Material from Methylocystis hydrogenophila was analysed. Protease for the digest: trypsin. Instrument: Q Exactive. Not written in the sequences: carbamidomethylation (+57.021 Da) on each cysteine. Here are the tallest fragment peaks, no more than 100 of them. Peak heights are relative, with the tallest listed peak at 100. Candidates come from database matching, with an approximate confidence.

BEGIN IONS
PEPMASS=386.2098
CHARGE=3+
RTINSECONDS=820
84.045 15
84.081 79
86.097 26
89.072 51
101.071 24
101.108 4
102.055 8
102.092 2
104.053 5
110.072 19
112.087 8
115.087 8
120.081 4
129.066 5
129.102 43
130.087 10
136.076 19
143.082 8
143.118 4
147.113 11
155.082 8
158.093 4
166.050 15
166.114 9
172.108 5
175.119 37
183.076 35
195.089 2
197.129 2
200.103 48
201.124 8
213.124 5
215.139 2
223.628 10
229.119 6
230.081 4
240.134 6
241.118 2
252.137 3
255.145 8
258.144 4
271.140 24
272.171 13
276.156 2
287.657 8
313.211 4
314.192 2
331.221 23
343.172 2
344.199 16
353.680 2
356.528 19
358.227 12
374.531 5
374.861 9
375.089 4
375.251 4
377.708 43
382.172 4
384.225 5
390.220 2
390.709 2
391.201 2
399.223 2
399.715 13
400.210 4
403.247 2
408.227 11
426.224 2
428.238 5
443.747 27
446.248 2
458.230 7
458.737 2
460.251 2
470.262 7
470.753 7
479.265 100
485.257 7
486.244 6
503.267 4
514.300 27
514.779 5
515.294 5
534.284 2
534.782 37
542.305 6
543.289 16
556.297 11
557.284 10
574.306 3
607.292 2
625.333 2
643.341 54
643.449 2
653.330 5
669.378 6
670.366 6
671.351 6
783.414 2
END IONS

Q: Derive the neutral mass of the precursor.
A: Computed: 1155.608 Da. Method: (m/z − 1.00728) × 3.

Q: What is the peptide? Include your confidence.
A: AQAAQLAGDRR (confidence 0.99)

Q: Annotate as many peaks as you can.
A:
175.119 y1
331.221 y2
166.114 y2 2+
446.248 y3
223.628 y3 2+
503.267 y4
252.137 y4 2+
574.306 y5
287.657 y5 2+
344.199 y6 2+
408.227 y7 2+
443.747 y8 2+
479.265 y9 2+
543.289 y10 2+
200.103 b2
271.140 b3
158.093 y1-NH3
313.211 y2-H2O
314.192 y2-NH3
428.238 y3-H2O
485.257 y4-H2O
486.244 y4-NH3
556.297 y5-H2O
557.284 y5-NH3
669.378 y6-H2O
670.366 y6-NH3
399.223 y7-H2O 2+
399.715 y7-NH3 2+
470.262 y9-H2O 2+
470.753 y9-NH3 2+
534.284 y10-H2O 2+
534.782 y10-NH3 2+
183.076 b2-NH3
172.108 a2
115.087 int. AA-CO
129.066 int. AG
143.082 int. AA
384.225 int. AAQL
84.045 imm. Q-NH3
86.097 imm. L/I
101.071 imm. Q
112.087 imm. R-NH3

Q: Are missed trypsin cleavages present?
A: Missed sites: 1, after R10.

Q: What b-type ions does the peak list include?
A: b2 and b3.

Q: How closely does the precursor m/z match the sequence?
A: m/z (calc) = 386.2109; error = -2.8 ppm.